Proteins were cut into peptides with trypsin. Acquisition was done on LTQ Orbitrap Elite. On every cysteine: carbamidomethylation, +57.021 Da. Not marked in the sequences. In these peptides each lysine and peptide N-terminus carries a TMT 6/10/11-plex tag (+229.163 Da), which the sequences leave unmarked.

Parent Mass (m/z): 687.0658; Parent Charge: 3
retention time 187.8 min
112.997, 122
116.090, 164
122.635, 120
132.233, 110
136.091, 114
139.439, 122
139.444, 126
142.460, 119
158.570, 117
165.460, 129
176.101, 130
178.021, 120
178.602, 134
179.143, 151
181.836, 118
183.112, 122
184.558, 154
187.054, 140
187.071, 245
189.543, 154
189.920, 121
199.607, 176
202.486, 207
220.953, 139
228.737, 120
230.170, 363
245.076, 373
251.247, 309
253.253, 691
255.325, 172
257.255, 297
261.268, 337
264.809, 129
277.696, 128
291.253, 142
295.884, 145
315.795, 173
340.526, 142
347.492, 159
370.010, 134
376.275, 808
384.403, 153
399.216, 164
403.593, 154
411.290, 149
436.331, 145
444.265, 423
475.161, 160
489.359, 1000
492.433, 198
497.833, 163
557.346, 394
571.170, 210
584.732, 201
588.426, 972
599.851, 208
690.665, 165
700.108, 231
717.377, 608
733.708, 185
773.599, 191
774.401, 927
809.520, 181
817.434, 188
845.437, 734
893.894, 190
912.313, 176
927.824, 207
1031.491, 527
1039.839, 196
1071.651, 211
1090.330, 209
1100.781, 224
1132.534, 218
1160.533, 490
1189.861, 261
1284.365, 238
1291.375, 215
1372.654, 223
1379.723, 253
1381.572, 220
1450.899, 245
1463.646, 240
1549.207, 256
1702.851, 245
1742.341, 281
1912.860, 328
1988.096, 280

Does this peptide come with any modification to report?
No modification to report.

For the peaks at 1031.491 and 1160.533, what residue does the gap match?
The gap amounts to 129.042; the matching residue is glutamate (E) at residue mass 129.043.

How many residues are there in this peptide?
The peptide has 15 residues.

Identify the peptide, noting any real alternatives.
DVLCGAADEVLVVLK
P(correct): 0.99

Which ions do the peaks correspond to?
  489.359 y2
  588.426 y3
  774.401 b5
  376.275 y1
  845.437 b6
  717.377 b4
  1031.491 b8
  1160.533 b9
  444.265 b2
  557.346 b3
  230.170 intact tag

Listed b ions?
b2, b3, b4, b5, b6, b8 and b9.